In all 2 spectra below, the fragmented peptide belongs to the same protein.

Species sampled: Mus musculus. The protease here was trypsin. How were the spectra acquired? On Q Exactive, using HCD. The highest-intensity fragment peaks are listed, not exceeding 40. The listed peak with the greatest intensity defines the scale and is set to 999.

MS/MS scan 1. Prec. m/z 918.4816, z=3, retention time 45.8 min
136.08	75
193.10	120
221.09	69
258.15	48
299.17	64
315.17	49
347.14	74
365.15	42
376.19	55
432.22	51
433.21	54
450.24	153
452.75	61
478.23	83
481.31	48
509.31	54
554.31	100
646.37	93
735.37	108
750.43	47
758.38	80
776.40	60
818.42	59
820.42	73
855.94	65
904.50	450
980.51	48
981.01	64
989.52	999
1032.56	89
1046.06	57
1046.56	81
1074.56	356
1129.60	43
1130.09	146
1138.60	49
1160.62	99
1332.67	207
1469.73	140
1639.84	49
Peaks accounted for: 554.31 -> y_6 | 750.43 -> y_8 +PV | 904.50 -> y_10 +PG | 452.75 -> y_10++ | 1032.56 -> y_12 +GA | 1160.62 -> y_13 +Q | 1332.67 -> y_15 +GD | 1469.73 -> y_16 +H | 735.37 -> y_16++ | 1639.84 -> y_18 +GL | 820.42 -> y_18++ | 855.94 -> y_19++ +A | 989.52 -> y_22++ +PGL | 1046.06 -> y_23++ +L | 1074.56 -> y_24++ +G | 1138.60 -> y_25++ +Q | 221.09 -> b_2 +GY | 365.15 -> b_4 +SG | 478.23 -> b_5 +L | 776.40 -> b_8 +QGL | 980.51 -> y_22-H2O++ | 981.01 -> y_22-NH3++ | 1129.60 -> y_25-H2O++ | 1130.09 -> y_25-NH3++ | 347.14 -> b_4-H2O | 758.38 -> b_8-H2O | 193.10 -> a_2 | 450.24 -> a_5 | 258.15 -> int(SGL) | 299.17 -> int(GLQ) | 509.31 -> int(PGLAGL) | 136.08 -> imm. Y | 1046.56 -> y_23++ iso1
Call: GYSGLQGLPGLAGLHGDQGAPGPVGPAGPR
ID confidence: confident
Also possible: none

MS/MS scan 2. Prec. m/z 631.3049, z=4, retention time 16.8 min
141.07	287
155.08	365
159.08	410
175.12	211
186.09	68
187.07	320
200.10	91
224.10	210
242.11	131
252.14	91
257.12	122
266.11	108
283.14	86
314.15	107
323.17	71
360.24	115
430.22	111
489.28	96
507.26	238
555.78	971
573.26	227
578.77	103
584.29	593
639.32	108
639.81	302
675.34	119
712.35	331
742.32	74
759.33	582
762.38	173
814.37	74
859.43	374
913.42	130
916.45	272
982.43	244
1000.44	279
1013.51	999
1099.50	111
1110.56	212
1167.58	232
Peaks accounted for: 175.12 -> y_1 +R | 360.24 -> y_3 +GK | 489.28 -> y_4 +E | 675.34 -> y_6 +GE | 762.38 -> y_7 +S | 859.43 -> y_8 +P | 430.22 -> y_8++ | 916.45 -> y_9 +G | 1013.51 -> y_10 +P | 507.26 -> y_10++ | 1110.56 -> y_11 +P | 555.78 -> y_11++ | 1167.58 -> y_12 +G | 584.29 -> y_12++ | 712.35 -> y_15++ +GAQ | 187.07 -> b_2 +GE | 573.26 -> b_6 | 759.33 -> b_8 +GE | 1000.44 -> b_11 +PGS | 1099.50 -> b_12 +V | 578.77 -> b_13++ +G | 639.32 -> y_13-H2O++ | 639.81 -> y_13-NH3++ | 982.43 -> b_11-H2O | 159.08 -> a_2 | 155.08 -> int(PG) | 186.09 -> int(QG) | 200.10 -> int(AQ) | 224.10 -> int(PGS-H2O) | 242.11 -> int(PGS) | 252.14 -> int(GPP) | 257.12 -> int(GAQ) | 283.14 -> int(QGP) | 314.15 -> int(GAQG)
Call: GESGNKGEPGSVGAQGPPGPSGEEGKR
ID confidence: confident
Also possible: none

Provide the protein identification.
Collagen alpha-2(I) chain (Col1a2, Q01149).

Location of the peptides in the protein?
GESGNKGEPGSVGAQGPPGPSGEEGKR (361-387), GYSGLQGLPGLAGLHGDQGAPGPVGPAGPR (1030-1059).

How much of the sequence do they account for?
Sequence coverage is 4% (57 of 1372 residues).